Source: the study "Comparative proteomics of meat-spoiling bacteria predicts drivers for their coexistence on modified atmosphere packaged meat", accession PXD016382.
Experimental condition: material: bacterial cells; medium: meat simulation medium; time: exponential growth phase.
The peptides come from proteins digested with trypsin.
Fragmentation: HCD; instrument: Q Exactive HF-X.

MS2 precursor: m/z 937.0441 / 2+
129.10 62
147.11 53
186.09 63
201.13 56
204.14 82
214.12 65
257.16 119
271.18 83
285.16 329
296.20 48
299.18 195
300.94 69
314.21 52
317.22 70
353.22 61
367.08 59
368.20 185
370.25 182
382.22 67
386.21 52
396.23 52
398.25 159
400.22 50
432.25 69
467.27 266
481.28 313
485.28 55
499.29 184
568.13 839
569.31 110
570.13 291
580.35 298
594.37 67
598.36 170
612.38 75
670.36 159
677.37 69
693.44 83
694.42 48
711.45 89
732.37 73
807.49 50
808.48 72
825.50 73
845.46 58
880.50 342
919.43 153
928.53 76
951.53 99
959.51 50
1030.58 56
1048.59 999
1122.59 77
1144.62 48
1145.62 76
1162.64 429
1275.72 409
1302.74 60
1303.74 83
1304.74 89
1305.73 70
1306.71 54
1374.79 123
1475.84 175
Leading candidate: VGGAITVLNPAPITHDLGK
Certainty: near certain, 99%
Other possibilities: none
Formula: C84H141N23O25; Calculated monoisotopic mass: 1872.0469 Da; Cleavages seen: 14 of 18; Source protein: Ribokinase (rbsK, A0AB35FYT2); Precursor neutral mass: 1872.074 Da; Stretches of unproven order: V1-G3, P12-I13, T14-H15
Ions assigned: 129.10 -> a2 | 147.11 -> y1 | 186.09 -> int(GGA) | 201.13 -> int(TV) | 204.14 -> y2 | 214.12 -> b3 | 257.16 -> a4 | 285.16 -> b4 | 296.20 -> int(ITV-H2O) | 299.18 -> int(GGAI) | 314.21 -> int(ITV) | 317.22 -> y3 | 370.25 -> a5 | 396.23 -> int(LNPA) | 398.25 -> b5 | 432.25 -> y4 | 467.27 -> y9-H2O++ | 481.28 -> b6-H2O | 499.29 -> b6 | 580.35 -> b7-H2O | 598.36 -> b7 | 670.36 -> y6 | 677.37 -> int(PITHDL) | 693.44 -> b8-H2O | 711.45 -> b8 | 825.50 -> b9 | 880.50 -> y8 | 928.53 -> precursor-NH3++ | 951.53 -> y9 | 1030.58 -> y10-H2O | 1048.59 -> y10 | 1144.62 -> y11-H2O | 1145.62 -> y11-NH3 | 1162.64 -> y11 | 1275.72 -> y12 | 1374.79 -> y13 | 1475.84 -> y14